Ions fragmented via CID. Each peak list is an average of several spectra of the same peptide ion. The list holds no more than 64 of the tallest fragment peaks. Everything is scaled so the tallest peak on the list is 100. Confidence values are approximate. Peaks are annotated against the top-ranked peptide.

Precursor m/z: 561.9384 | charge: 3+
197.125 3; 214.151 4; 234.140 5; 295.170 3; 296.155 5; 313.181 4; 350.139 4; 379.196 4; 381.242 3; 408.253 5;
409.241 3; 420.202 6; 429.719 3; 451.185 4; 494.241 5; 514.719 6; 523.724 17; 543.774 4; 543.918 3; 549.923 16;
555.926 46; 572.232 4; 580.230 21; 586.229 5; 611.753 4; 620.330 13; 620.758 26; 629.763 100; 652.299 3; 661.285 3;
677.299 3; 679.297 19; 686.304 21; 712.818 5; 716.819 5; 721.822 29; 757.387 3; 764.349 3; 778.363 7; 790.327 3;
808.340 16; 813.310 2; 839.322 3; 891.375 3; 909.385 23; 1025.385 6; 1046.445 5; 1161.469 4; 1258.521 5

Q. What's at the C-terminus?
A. Lysine, i.e. K.

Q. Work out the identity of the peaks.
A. 234.140 [y2 +SK] | 420.202 [y4 +GE] | 580.230 [y5 +C[Carbamidomethyl]] | 679.297 [y6 +V] | 808.340 [y7 +E] | 909.385 [y8 +T] | 1046.445 [y9 +H] | 523.724 [y9++] | 1161.469 [y10 +D] | 1258.521 [y11 +P] | 629.763 [y11++] | 686.304 [y12++ +L] | 721.822 [y13++ +A] | 778.363 [y14++ +L] | 313.181 [b3 +QLA] | 661.285 [y6-H2O] | 790.327 [y7-H2O] | 891.375 [y8-H2O] | 514.719 [y9-H2O++] | 572.232 [y10-H2O++] | 620.758 [y11-H2O++] | 677.299 [y12-H2O++] | 712.818 [y13-H2O++] | 295.170 [b3-H2O] | 296.155 [b3-NH3] | 408.253 [b4-H2O] | 409.241 [b4-NH3] | 620.330 [b6-H2O] | 757.387 [b7-H2O] | 379.196 [b7-H2O++] | 429.719 [b8-H2O++] | 494.241 [b9-H2O++] | 543.774 [b10-H2O++] | 652.299 [b12-H2O++] | 716.819 [b13-H2O++] | 214.151 [a2] | 555.926 [parent-H2O+++] | 350.139 [internal PDH] | 451.185 [internal PDHT]

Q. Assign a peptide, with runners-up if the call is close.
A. QLALPDHTEVC[Carbamidomethyl]GESK
Probability correct: 99%

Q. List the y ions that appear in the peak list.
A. y2, y4, y5, y6, y7, y8, y9, y10, y11, y12, y13 and y14.

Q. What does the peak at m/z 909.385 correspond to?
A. The peak at m/z 909.385 belongs to y8, i.e. the last 8 residues (TEVCGESK), charge 1+.

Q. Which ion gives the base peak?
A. It is y11++ at m/z 629.763: the last 11 residues (PDHTEVCGESK), charge 2+.

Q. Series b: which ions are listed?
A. b3.